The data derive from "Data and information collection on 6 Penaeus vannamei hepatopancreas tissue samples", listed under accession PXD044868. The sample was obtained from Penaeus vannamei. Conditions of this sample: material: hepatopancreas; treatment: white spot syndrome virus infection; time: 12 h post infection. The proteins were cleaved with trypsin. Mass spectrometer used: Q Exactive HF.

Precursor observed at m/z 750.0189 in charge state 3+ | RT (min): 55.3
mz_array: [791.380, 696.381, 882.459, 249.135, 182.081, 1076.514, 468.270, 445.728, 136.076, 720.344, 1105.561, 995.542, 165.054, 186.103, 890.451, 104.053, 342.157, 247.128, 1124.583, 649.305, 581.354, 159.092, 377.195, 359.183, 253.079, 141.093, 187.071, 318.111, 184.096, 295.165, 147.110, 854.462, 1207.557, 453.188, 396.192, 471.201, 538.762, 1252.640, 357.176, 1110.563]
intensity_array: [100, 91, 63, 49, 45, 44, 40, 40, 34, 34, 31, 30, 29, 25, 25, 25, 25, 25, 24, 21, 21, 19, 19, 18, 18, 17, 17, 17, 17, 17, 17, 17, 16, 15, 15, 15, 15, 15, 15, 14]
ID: (+304.21)-GGDDAAVADMLSTQMGEIY
Estimated probability: 0.90
Molecular formula: C87[13C]7H150N23[15N]O35S2; Calculated mass: 2247.0342 Da; Precursor error: +0.3 ppm; Species: Penaeus vannamei; Observed mass: 2247.035 Da; Order taken from the database: G1-D4, A8-D9, L11-E17
Labelled peaks:
y1	182.08
y2	295.17
b4	649.31
b5	720.34
b6	791.38
b7	890.45
b9	1076.51
b10	1207.56
int. ADM	318.11
int. DAAV	357.18
immonium M	104.05
immonium Y	136.08